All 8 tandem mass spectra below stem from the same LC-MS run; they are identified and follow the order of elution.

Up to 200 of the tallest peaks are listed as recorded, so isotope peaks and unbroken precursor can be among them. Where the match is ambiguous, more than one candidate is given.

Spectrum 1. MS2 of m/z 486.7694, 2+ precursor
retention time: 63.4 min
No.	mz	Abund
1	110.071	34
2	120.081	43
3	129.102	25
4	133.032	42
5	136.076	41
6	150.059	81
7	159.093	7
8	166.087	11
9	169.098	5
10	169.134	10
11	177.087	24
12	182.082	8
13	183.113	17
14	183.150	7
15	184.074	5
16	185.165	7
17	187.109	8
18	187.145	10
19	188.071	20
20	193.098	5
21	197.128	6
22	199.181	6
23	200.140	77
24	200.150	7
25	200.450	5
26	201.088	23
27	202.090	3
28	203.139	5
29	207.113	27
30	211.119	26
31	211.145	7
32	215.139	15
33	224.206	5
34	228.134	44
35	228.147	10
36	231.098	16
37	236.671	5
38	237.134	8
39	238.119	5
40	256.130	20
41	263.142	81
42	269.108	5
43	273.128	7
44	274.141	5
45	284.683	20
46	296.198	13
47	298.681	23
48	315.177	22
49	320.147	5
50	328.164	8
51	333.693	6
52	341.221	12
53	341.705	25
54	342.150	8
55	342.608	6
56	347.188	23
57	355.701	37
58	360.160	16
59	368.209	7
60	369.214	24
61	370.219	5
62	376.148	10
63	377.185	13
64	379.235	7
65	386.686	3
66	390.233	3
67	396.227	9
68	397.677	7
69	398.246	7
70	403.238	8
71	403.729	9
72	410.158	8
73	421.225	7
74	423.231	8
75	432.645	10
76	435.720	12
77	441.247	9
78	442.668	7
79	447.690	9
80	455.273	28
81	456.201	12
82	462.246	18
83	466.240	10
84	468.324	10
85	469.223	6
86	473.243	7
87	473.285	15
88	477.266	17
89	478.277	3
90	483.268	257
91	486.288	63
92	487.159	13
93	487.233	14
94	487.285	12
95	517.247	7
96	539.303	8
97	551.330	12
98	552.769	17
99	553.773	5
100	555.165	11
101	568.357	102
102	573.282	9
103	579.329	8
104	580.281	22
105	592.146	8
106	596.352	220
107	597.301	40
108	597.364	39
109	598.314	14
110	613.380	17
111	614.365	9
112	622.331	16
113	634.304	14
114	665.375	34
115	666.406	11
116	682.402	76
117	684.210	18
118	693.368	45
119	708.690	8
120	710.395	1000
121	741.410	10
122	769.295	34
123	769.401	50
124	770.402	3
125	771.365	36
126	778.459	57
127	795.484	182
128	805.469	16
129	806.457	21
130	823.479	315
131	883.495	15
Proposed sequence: ARSPAINLM
Match confidence: 99%
Other possibilities: none close
Peak annotations:
* 150.059 = y1
* 169.098 = int(PA)
* 200.140 = int(IN-CO)
* 200.150 = a2
* 211.119 = b2-NH3
* 228.134 = int(IN)
* 228.147 = b2
* 238.119 = int(SPA-H2O)
* 256.130 = int(SPA)
* 263.142 = y2
* 298.681 = b6^2
* 315.177 = b3
* 341.221 = int(INL)
* 347.188 = b7-NH3^2
* 355.701 = b7^2
* 360.160 = y3-NH3
* 369.214 = int(SPAI)
* 370.219 = int(SPAI)+i
* 377.185 = y3
* 396.227 = int(PAIN)
* 403.238 = b8-H2O^2
* 403.729 = b8-NH3^2
* 455.273 = a5
* 466.240 = b5-NH3
* 473.243 = y4-NH3
* 483.268 = b5
* 568.357 = a6
* 579.329 = b6-NH3
* 596.352 = b6
* 682.402 = a7
* 693.368 = b7-NH3
* 710.395 = b7
* 795.484 = a8
* 805.469 = b8-H2O
* 806.457 = b8-NH3
* 823.479 = b8

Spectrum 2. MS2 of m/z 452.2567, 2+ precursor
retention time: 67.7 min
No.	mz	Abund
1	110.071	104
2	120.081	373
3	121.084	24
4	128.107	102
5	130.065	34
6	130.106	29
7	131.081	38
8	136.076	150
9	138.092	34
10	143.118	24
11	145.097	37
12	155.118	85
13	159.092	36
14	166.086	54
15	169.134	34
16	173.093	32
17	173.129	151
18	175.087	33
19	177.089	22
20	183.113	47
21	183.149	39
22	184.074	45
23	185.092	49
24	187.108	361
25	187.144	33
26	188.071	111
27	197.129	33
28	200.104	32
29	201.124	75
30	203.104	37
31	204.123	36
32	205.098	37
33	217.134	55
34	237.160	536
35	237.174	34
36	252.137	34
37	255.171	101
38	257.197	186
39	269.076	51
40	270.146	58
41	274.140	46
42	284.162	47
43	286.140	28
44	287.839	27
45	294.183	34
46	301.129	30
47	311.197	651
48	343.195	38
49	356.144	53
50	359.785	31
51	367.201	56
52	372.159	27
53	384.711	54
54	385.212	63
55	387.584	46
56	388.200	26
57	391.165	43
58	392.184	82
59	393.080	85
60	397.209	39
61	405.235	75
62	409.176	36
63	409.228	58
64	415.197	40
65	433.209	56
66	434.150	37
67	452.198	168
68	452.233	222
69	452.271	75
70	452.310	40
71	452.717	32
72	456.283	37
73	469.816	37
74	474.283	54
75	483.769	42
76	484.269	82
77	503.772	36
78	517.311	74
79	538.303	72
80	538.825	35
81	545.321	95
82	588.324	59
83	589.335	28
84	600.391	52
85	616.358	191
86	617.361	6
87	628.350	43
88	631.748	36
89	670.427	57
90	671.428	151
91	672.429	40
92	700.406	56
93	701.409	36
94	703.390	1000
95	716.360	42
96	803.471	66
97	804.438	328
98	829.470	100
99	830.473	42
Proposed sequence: VTSAALRW
Match confidence: 99%
Other possibilities: none close
Peak annotations:
* 159.092 = imm. W
* 173.129 = a2
* 183.113 = b2-H2O
* 201.124 = b2
* 205.098 = y1
* 270.146 = b3-H2O
* 343.195 = y6-H2O^2
* 474.283 = y3
* 545.321 = y4
* 616.358 = y5
* 617.361 = y5+i
* 703.390 = y6
* 804.438 = y7

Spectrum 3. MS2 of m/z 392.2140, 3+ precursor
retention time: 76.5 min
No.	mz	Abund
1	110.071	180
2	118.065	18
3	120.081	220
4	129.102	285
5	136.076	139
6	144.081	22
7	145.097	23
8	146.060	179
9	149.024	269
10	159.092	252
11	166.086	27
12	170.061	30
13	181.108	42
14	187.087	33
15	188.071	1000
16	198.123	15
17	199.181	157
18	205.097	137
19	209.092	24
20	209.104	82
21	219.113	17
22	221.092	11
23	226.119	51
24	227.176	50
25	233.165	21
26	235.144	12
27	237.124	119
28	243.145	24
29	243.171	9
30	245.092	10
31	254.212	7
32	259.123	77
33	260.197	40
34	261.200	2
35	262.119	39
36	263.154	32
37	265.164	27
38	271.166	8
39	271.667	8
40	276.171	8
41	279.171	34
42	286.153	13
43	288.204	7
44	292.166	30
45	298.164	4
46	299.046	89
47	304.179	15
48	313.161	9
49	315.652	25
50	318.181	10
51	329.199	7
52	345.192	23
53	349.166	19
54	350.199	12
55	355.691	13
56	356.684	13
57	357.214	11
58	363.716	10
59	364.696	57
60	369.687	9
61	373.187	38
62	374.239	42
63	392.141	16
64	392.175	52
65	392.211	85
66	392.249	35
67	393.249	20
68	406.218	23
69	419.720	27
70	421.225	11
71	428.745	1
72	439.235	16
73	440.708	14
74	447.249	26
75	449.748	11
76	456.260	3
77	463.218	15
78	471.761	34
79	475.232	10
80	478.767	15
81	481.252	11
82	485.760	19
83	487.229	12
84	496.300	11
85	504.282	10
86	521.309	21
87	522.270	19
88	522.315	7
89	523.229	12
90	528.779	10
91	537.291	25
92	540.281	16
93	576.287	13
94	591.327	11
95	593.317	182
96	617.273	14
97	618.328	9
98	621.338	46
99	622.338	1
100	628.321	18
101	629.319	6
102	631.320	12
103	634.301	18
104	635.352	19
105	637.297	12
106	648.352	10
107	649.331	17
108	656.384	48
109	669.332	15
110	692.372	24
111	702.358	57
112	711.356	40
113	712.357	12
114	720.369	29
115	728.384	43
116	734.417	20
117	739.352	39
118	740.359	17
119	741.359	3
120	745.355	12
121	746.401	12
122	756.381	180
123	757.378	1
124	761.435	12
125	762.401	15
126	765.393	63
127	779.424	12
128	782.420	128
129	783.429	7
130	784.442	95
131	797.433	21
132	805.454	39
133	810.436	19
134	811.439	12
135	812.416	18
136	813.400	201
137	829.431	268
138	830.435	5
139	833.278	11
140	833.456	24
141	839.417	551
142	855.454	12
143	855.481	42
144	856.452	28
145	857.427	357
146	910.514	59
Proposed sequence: TYKFNFNKL
Match confidence: 90%
Other possibilities: none close
Peak annotations:
* 120.081 = imm. F
* 136.076 = imm. Y
* 237.124 = a2
* 243.171 = y2-NH3
* 260.197 = y2
* 261.200 = y2+i
* 304.179 = y7^3
* 318.181 = y5^2
* 357.214 = y3-NH3
* 374.239 = y3
* 392.211 = p^3
* 447.249 = y7-NH3^2
* 504.282 = y4-NH3
* 521.309 = y4
* 522.270 = b8^2
* 522.315 = y4+i
* 528.779 = y8-NH3^2
* 537.291 = y8^2
* 540.281 = b4
* 618.328 = y5-NH3
* 635.352 = y5
* 637.297 = b5-NH3
* 765.393 = y6-NH3
* 782.420 = y6
* 783.429 = y6+i
* 910.514 = y7

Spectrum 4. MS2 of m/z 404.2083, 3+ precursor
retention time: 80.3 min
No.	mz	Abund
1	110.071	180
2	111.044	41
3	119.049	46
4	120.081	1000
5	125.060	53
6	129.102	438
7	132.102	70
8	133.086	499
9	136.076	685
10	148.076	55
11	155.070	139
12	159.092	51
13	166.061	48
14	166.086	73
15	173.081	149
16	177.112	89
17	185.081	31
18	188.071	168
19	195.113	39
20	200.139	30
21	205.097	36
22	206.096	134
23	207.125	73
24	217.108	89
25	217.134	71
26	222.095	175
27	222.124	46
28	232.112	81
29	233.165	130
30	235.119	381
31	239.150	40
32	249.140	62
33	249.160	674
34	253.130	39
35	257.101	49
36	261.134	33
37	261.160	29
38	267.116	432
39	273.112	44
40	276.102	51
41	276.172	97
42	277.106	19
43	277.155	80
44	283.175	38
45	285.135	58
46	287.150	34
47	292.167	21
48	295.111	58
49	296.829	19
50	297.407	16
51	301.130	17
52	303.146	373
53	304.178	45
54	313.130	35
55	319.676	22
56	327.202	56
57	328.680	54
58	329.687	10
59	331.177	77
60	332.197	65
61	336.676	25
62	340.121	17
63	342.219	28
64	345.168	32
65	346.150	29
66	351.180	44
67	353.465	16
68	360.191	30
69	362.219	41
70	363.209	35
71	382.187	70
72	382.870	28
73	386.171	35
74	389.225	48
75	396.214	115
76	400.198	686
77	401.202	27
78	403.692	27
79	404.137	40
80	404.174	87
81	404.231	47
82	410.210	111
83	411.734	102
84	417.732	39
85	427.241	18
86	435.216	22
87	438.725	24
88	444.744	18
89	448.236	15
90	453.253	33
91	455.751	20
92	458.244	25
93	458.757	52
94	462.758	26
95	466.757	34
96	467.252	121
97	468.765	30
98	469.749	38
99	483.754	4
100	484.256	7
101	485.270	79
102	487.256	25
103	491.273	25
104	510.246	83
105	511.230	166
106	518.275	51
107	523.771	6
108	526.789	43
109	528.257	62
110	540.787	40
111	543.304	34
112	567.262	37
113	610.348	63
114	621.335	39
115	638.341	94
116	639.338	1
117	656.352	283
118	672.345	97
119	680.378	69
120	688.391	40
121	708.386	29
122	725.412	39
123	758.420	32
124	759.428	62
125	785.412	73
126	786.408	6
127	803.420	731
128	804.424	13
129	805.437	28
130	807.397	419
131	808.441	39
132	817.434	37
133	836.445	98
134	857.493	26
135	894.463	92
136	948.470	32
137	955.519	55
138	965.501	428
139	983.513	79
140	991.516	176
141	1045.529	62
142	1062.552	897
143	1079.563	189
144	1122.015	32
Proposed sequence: MYIFKQPHF
Match confidence: 99%
Other possibilities: none close
Peak annotations:
* 110.071 = imm. H
* 120.081 = imm. F
* 136.076 = imm. Y
* 148.076 = y1-H2O
* 166.086 = y1
* 207.125 = int(PH-CO)
* 233.165 = int(IF-CO)
* 235.119 = int(PH)
* 249.160 = int(YI-CO)
* 261.160 = int(IF)
* 267.116 = a2
* 276.172 = int(FK)
* 277.155 = int(YI)
* 285.135 = y2-H2O
* 295.111 = b2
* 303.146 = y2
* 328.680 = y5^2
* 382.187 = y3-H2O
* 400.198 = y3
* 401.202 = y3+i
* 404.231 = int(FKQ)
* 458.757 = y7^2
* 491.273 = int(KQPH)
* 510.246 = y4-H2O
* 511.230 = y4-NH3
* 528.257 = y4
* 656.352 = y5
* 803.420 = y6
* 804.424 = y6+i
* 1045.529 = b8
* 1079.563 = y8

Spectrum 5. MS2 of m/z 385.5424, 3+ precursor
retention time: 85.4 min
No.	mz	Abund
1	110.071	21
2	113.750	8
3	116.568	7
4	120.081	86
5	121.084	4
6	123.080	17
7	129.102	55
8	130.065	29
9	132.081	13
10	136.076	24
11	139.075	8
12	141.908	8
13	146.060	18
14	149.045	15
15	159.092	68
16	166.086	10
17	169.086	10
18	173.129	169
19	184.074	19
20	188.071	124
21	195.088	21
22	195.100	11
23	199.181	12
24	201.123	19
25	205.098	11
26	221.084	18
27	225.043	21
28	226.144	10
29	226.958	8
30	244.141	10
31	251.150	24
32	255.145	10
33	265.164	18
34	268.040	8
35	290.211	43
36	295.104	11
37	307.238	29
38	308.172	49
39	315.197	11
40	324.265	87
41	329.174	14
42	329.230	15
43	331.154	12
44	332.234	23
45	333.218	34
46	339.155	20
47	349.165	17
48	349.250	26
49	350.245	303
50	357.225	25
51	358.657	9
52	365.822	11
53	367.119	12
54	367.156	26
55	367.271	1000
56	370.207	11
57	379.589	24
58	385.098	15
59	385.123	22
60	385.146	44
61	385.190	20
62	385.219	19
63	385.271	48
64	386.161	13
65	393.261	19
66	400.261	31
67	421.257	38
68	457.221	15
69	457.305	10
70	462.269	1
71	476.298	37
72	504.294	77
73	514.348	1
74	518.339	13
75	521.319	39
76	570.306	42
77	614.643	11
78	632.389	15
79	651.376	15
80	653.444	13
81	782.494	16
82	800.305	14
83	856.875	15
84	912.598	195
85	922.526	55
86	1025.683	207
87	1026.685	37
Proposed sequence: RSLFKGNFW
Match confidence: 90%
Other possibilities: none close
Peak annotations:
* 120.081 = imm. F
* 121.084 = imm. F+i
* 159.092 = imm. W
* 205.098 = y1
* 244.141 = b2
* 329.230 = a3
* 357.225 = b3
* 476.298 = a4
* 504.294 = b4
* 632.389 = b5

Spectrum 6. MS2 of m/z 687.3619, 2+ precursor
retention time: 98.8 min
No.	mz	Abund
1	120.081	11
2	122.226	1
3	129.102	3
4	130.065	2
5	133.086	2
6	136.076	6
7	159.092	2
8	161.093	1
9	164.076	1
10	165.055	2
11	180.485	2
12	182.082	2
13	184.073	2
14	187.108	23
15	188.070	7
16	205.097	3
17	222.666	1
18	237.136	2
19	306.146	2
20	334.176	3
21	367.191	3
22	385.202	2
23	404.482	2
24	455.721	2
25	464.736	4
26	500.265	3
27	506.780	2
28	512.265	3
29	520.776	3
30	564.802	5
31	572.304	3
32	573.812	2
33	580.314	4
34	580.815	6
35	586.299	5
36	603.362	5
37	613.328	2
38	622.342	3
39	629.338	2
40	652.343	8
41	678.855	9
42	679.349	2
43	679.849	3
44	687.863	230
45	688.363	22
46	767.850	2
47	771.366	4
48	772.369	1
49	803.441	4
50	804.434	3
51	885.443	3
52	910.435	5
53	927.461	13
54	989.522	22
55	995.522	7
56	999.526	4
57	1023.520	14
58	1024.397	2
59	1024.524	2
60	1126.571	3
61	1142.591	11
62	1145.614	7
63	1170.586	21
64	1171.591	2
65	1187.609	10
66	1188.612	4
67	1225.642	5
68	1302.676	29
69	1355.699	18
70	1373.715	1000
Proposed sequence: MPRWAERLFPA
Match confidence: 90%
Other possibilities: none close
Peak annotations:
* 120.081 = imm. F
* 159.092 = imm. W
* 187.108 = y2
* 334.176 = y3
* 367.191 = b3-H2O
* 385.202 = b3
* 455.721 = b7-NH3^2
* 512.265 = b8-NH3^2
* 520.776 = b8^2
* 564.802 = y9-NH3^2
* 603.362 = y5
* 613.328 = y10-NH3^2
* 678.855 = p-NH3^2
* 771.366 = b6
* 772.369 = b6+i
* 803.441 = y7
* 910.435 = b7-NH3
* 927.461 = b7
* 989.522 = y8
* 1023.520 = b8-NH3
* 1024.524 = b8-NH3+i
* 1145.614 = y9
* 1170.586 = b9-NH3
* 1171.591 = b9-NH3+i
* 1187.609 = b9
* 1188.612 = b9+i
* 1225.642 = y10-NH3
* 1373.715 = p

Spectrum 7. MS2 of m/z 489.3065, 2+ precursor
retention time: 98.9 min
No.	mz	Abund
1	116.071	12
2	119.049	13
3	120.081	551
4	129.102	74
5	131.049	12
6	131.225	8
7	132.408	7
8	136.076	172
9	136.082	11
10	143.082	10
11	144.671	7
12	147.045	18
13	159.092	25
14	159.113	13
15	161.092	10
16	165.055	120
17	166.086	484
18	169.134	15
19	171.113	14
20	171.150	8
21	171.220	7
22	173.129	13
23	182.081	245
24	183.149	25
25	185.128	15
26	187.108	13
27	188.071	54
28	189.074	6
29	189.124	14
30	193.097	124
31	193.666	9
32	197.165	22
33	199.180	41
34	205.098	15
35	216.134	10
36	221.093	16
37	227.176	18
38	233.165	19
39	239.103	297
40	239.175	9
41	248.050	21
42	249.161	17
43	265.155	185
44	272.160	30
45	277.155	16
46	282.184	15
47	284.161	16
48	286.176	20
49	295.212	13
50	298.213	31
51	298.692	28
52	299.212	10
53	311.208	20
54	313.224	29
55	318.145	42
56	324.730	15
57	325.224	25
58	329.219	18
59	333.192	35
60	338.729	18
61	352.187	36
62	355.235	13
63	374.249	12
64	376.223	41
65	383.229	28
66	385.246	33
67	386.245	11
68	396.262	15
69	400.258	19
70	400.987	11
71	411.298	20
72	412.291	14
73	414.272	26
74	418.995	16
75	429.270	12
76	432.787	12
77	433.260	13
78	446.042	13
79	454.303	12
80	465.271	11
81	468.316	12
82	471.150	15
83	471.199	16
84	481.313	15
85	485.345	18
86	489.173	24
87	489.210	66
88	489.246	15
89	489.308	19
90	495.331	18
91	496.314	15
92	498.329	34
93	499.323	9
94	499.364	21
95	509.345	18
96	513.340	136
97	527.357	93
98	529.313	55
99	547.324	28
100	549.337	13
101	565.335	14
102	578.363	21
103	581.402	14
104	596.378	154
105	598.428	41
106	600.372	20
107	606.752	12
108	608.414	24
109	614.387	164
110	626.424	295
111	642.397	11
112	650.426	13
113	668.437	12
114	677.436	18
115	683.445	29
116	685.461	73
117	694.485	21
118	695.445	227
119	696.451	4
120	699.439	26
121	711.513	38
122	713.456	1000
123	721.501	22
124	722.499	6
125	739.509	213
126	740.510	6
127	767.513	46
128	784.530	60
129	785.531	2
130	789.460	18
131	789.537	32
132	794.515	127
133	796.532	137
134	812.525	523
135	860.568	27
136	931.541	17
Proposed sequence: KSLALLLGY
Match confidence: 99%
Other possibilities: none close
Peak annotations:
* 136.076 = imm. Y
* 182.081 = y1
* 216.134 = b2
* 221.093 = y2-H2O
* 239.103 = y2
* 272.160 = int(SLA)
* 298.213 = int(LAL)
* 311.208 = b3-H2O
* 329.219 = b3
* 352.187 = y3
* 383.229 = b4-NH3
* 385.246 = int(SLAL)
* 400.258 = b4
* 411.298 = int(LALL)
* 465.271 = y4
* 485.345 = a5
* 489.308 = p^2
* 495.331 = b5-H2O
* 496.314 = b5-NH3
* 513.340 = b5
* 598.428 = a6
* 608.414 = b6-H2O
* 626.424 = b6
* 711.513 = a7
* 721.501 = b7-H2O
* 722.499 = b7-H2O+i
* 739.509 = b7
* 740.510 = b7+i
* 796.532 = b8

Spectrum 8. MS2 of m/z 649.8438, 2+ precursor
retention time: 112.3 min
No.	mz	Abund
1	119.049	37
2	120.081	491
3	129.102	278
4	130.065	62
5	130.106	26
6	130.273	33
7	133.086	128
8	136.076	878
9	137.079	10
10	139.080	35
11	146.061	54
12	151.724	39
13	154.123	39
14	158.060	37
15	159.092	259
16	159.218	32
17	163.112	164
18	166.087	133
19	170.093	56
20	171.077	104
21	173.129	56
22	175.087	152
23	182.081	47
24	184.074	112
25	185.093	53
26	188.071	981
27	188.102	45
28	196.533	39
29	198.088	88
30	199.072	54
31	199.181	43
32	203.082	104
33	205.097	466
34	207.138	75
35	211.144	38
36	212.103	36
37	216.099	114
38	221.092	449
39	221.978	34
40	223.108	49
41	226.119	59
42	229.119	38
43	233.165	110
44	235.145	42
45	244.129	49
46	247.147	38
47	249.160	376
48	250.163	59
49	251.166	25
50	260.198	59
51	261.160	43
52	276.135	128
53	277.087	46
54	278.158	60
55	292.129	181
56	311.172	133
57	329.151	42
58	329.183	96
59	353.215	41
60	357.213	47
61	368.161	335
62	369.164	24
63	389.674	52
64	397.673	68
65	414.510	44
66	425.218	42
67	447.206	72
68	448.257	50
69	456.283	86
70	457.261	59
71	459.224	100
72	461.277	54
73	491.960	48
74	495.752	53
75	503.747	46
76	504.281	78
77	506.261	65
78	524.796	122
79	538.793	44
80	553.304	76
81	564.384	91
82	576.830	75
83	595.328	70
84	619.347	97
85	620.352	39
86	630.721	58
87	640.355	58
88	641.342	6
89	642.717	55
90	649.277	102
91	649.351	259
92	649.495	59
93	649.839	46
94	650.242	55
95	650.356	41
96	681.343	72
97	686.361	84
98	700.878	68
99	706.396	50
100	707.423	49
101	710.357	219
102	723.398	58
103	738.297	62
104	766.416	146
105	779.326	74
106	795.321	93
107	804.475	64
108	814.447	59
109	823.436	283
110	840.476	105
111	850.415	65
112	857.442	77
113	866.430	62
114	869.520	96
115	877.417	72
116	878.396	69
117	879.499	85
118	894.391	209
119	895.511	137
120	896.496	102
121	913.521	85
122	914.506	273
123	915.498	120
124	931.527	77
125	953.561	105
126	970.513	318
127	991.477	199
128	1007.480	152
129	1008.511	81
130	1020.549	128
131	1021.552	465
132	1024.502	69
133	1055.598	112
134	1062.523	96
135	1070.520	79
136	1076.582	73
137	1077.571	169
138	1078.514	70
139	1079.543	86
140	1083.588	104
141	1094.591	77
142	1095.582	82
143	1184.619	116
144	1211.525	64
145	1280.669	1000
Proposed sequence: QSLFLDKVYW
Match confidence: 99%
Other possibilities: none close
Peak annotations:
* 120.081 = imm. F
* 136.076 = imm. Y
* 137.079 = imm. Y+i
* 159.092 = imm. W
* 188.102 = a2
* 198.088 = b2-H2O
* 199.072 = b2-NH3
* 205.097 = y1
* 216.099 = b2
* 311.172 = b3-H2O
* 329.183 = b3
* 357.213 = int(LDK)
* 368.161 = y2
* 369.164 = y2+i
* 456.283 = int(LDKV)
* 457.261 = b8-H2O^2
* 459.224 = b4-NH3
* 461.277 = int(SLFL)
* 504.281 = int(FLDK)
* 506.261 = int(DKVY)
* 538.793 = b9-H2O^2
* 595.328 = y4
* 686.361 = b6-H2O
* 710.357 = y5
* 814.447 = b7-H2O
* 823.436 = y6
* 913.521 = b8-H2O
* 914.506 = b8-NH3
* 931.527 = b8
* 970.513 = y7
* 1076.582 = b9-H2O
* 1077.571 = b9-NH3
* 1083.588 = y8
* 1094.591 = b9

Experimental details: The material is from Homo sapiens. Experimental condition: material: primary tumor tissue (colon); clinical group: colorectal adenocarcinoma; extract: HLA class I peptides (W6/32 immunoprecipitation). These are peptides measured without any protease digest. Measurements were performed with Orbitrap Ascend as the instrument.